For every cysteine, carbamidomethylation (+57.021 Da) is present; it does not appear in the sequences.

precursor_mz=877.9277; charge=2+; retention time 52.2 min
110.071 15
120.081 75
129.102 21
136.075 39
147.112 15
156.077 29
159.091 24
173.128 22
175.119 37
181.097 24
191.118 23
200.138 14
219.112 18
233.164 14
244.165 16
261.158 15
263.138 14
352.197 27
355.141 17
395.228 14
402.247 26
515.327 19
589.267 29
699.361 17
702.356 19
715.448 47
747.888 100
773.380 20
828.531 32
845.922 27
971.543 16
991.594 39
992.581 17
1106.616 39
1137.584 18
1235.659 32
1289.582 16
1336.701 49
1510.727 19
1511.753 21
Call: [-17.0265]-QGLLASENWALGQNDR (0.90)
Elemental formula: C75H115N23O26; Theoretical neutral mass: 1753.8384 Da; Precursor error: +1.4 ppm; Matched intensity: 13%; Bond coverage: 5 of 15; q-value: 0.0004; Residues whose order the peaks leave open: Q1-L4, S6-A10, G12-D15
Ions assigned:
110.071 15 none
120.081 75 none
129.102 21 none
136.075 39 none
147.112 15 none
156.077 29 none
159.091 24 imm(W)
173.128 22 none
175.119 37 y1
181.097 24 none
191.118 23 none
200.138 14 none
219.112 18 none
233.164 14 none
244.165 16 none
261.158 15 none
263.138 14 none
352.197 27 none
355.141 17 none
395.228 14 b4
402.247 26 none
515.327 19 none
589.267 29 y5
699.361 17 none
702.356 19 y6
715.448 47 none
747.888 100 none
773.380 20 none
828.531 32 none
845.922 27 none
971.543 16 none
991.594 39 none
992.581 17 none
1106.616 39 none
1137.584 18 none
1235.659 32 none
1289.582 16 y11
1336.701 49 none
1510.727 19 none
1511.753 21 none

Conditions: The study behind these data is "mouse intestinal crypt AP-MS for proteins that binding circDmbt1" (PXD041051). The sample was taken from Mus musculus. The sample: material: intestinal crypt protein extract; treatment: circDmbt1 RNA probe pull-down; extract: biotin RNA probe pull-down eluate. Cleavage enzyme: trypsin. Instrument and fragmentation method: Q Exactive, HCD.